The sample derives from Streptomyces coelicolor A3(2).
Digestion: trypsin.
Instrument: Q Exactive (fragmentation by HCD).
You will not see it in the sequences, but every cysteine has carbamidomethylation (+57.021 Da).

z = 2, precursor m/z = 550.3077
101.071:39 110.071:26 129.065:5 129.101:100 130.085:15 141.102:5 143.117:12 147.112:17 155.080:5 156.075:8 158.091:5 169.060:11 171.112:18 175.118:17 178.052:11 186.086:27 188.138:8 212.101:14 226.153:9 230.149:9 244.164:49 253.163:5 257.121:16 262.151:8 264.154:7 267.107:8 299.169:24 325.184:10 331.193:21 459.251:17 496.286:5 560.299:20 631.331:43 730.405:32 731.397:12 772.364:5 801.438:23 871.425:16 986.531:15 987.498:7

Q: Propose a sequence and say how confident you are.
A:
1. IGQAVATGASPK [high]

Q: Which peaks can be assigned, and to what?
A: 147.112 is y1; 244.164 is y2; 331.193 is y3; 459.251 is y5; 560.299 is y6; 631.331 is y7; 730.405 is y8; 801.438 is y9; 986.531 is y11; 171.112 is b2; 299.169 is b3; 129.101 is y1-H2O; 130.085 is y1-NH3; 226.153 is y2-H2O; 143.117 is a2; 129.065 is int. GA; 158.091 is int. GQ-CO; 186.086 is int. GQ; 257.121 is int. GQA; 101.071 is imm Q

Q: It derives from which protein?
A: Solute-binding protein (Putative secreted protein) (SCO4286, Q9KXV5), residues 393 to 404.

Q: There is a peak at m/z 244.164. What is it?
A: The peak at m/z 244.164 comes from y2, that is, the last 2 residues (PK), charge 1+.

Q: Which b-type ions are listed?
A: b2 and b3.

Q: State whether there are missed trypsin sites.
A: Count: 0.